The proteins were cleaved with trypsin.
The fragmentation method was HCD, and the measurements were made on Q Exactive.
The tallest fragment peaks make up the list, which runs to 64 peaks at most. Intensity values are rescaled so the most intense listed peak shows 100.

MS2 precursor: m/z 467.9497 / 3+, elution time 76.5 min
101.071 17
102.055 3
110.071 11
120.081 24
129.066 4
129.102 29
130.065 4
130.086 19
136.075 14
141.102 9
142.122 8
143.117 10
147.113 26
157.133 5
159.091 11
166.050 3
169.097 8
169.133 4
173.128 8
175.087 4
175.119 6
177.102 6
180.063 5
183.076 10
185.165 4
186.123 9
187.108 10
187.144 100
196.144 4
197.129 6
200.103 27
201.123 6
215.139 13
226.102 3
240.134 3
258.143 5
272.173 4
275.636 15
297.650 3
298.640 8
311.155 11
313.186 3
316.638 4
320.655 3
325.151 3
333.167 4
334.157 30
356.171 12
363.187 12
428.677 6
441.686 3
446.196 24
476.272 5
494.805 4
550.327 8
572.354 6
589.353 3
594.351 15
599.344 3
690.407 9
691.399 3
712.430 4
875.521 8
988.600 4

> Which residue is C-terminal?
Residue: lysine (K).

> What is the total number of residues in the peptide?
12 residues.

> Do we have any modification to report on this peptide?
Yes, the peptide has carbamidomethylation on K6.

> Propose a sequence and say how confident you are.
TIAQIK[Carbamidomethyl]TLISEK
Posterior probability: 90%

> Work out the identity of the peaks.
[(101.071, "imm(Q)"), (102.055, "imm(E)"), (129.102, "y1-H2O+"), (130.086, "y1-NH3+"), (147.113, "y1+"), (187.144, "a2+"), (197.129, "b2-H2O+"), (215.139, "b2+"), (258.143, "y2-H2O+"), (313.186, "int(IAQ)"), (363.187, "y3+"), (476.272, "y4+"), (494.805, "y8++"), (550.327, "y9-NH3++"), (589.353, "y5+"), (594.351, "y10++"), (690.407, "y6+"), (712.430, "b6+"), (875.521, "y7+"), (988.600, "y8+")]

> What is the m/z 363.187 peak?
Ion y3+ is the peak at m/z 363.187: the last 3 residues (SEK), charge 1+.

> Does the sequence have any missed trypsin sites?
Missed sites: 0.